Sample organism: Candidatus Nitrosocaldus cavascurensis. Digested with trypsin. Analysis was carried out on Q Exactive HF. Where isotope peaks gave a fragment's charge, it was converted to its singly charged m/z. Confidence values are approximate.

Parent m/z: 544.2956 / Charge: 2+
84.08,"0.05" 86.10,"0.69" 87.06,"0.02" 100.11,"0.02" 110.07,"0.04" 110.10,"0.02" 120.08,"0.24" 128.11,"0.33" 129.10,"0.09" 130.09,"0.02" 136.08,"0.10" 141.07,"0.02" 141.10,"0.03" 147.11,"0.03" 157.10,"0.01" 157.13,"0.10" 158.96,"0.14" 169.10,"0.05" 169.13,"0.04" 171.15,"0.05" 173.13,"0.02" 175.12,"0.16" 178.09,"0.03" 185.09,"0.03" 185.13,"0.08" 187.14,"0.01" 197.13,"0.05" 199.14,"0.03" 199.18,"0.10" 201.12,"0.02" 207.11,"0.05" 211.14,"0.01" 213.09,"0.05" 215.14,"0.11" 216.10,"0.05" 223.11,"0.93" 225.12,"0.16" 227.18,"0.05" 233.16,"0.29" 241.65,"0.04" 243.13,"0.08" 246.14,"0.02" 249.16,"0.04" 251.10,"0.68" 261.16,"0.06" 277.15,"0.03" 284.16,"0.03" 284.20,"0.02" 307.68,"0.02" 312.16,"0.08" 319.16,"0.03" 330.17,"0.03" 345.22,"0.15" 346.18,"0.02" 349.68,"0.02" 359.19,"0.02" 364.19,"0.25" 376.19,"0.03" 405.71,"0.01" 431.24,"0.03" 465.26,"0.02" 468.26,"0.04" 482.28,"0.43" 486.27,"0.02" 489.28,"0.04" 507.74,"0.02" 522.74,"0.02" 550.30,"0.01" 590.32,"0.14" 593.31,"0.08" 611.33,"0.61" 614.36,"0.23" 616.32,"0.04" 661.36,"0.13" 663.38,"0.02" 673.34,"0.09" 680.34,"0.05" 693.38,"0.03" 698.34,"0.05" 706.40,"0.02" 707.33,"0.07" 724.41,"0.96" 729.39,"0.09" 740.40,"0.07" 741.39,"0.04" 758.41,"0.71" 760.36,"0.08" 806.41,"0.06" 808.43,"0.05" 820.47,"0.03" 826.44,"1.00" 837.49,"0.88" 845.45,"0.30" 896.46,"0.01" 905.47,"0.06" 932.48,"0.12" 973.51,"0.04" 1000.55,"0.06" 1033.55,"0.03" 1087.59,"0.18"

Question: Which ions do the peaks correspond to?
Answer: y1 +R at 175.12, y3 +GL at 345.22, y4 +H at 482.28, y4 2+ at 241.65, y5 +E at 611.33, y6 +L at 724.41, y7 +L at 837.49, y8 +Y at 1000.55, b2 +SY at 251.10, b3 +L at 364.19, y4-NH3 at 465.26, y5-H2O at 593.31, y6-H2O at 706.40, y7-NH3 at 820.47, b3-H2O at 346.18, a2 at 223.11, p at 1087.59, LL-CO internal at 199.18, LE-CO internal at 215.14, LE-H2O internal at 225.12, LL internal at 227.18, LE internal at 243.13, YL-CO internal at 249.16, YL internal at 277.15, imm. L/I at 86.10, imm. H at 110.07, imm. Y at 136.08

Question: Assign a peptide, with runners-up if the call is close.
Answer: SYLLEHGLR
Confidence in the match: fairly high, 90%
Alternatives: none close

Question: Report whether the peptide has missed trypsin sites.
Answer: The peptide contains none.

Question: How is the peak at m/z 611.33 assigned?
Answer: Peak m/z 611.33 -> y5: the last 5 residues (EHGLR), charge 1+.